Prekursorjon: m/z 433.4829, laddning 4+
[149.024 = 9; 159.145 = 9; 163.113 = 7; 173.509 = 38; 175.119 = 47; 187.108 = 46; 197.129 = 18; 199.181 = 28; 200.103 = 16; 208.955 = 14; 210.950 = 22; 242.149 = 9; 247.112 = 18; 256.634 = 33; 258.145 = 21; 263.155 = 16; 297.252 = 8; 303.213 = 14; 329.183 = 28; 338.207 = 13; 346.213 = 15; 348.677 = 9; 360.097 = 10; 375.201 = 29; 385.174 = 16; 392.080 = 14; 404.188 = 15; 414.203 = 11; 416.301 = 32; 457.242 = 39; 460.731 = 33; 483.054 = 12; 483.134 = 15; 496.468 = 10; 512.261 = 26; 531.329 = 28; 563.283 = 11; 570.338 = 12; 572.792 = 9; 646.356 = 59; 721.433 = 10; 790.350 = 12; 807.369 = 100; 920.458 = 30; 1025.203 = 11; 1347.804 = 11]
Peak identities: y6 at 807.369, y5 at 646.356, y1 at 175.119, b4 at 457.242, y7²⁺ at 460.731, y3 at 416.301, y7 at 920.458, y4 at 531.329, b3 at 329.183, b2 at 258.145, int(AQ) at 200.103, y6²⁺ at 404.188, y2 at 303.213, int(C[+58.0055]DD) at 392.080, y6-NH3 at 790.350, y9-NH3²⁺ at 572.792, int(QL) at 242.149
Ranked matches:
  AK[+58.0055]AQLQILC[+58.0055]DDLKR, 0.70
Measured neutral mass: 1729.902 Da

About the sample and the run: Sample species: Mytilus edulis. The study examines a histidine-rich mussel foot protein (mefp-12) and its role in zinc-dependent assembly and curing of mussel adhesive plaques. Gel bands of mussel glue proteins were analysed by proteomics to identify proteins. Protease used: trypsin. MS used: Orbitrap Fusion.